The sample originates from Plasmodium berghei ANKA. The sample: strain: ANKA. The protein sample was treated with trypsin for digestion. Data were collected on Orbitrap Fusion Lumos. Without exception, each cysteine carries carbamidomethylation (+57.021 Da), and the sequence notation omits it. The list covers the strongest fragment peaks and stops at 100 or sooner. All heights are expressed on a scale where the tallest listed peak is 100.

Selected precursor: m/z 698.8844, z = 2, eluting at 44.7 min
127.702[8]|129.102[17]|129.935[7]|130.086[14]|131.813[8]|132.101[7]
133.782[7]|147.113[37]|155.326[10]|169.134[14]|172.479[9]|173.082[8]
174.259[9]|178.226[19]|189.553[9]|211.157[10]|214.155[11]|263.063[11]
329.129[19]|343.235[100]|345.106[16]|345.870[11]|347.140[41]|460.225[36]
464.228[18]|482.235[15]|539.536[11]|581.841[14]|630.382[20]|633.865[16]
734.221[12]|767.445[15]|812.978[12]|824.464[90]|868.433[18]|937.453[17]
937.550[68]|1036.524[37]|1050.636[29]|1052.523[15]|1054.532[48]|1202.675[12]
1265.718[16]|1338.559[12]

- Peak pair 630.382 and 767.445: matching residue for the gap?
  Gap of 137.063 observed, consistent with residue mass 137.059 for histidine (H).

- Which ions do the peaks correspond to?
  343.235 y3
824.464 y8
937.550 y9
1054.532 b10
347.140 b3
147.113 y1
1036.524 b10-H2O
460.225 b4
1050.636 y10
630.382 y6
329.129 b3-H2O
868.433 b8
129.102 y1-H2O
937.453 b9-H2O
1265.718 y12
767.445 y7
130.086 y1-NH3

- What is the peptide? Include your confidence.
  MSQLLGHTSVPVK
Estimated confidence: 0.99